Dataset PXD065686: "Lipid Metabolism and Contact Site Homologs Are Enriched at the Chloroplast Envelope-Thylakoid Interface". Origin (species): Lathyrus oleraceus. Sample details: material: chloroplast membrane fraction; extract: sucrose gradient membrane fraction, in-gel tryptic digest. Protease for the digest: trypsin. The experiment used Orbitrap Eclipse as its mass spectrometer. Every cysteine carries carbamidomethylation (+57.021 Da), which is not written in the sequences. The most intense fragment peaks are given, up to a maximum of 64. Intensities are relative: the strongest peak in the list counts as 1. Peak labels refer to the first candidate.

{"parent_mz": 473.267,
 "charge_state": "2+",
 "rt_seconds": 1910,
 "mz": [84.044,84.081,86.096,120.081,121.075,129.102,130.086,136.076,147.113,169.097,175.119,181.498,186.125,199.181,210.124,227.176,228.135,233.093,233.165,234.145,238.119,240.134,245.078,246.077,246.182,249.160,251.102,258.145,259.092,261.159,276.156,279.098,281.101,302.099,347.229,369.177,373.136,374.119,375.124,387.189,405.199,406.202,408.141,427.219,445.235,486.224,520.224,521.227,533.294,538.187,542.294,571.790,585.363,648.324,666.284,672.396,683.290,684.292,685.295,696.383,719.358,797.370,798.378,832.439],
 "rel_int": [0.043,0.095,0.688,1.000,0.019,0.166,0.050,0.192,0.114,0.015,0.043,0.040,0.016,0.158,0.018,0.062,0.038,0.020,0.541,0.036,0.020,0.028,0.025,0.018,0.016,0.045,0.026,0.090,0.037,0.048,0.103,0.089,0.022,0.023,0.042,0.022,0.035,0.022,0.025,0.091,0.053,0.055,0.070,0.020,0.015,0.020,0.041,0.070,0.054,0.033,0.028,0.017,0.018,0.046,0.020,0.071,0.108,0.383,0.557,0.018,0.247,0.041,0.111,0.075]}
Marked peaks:
84.044  imm(E-H2O)
84.081  imm(K-NH3)
86.096  imm(L/I)
129.102  y1-H2O
130.086  y1-NH3
147.113  y1
199.181  a2
227.176  b2
234.145  y2
258.145  y5-H2O^2
302.099  DGE internal
347.229  y3
373.136  ADGE internal
387.189  GELS internal
533.294  y5
648.324  y6
719.358  y7
832.439  y8
ID: ILADGELSK, 99%
Mods: none; Monoisotopic mass: 944.5179 Da; Share of listed intensity explained: 33%; Protein: Large ribosomal subunit protein uL15c (RPL15, P31165); Residues: 186-194; Taxon: Pisum sativum; Neutral mass: 944.519 Da; Order taken from the database: G5-E6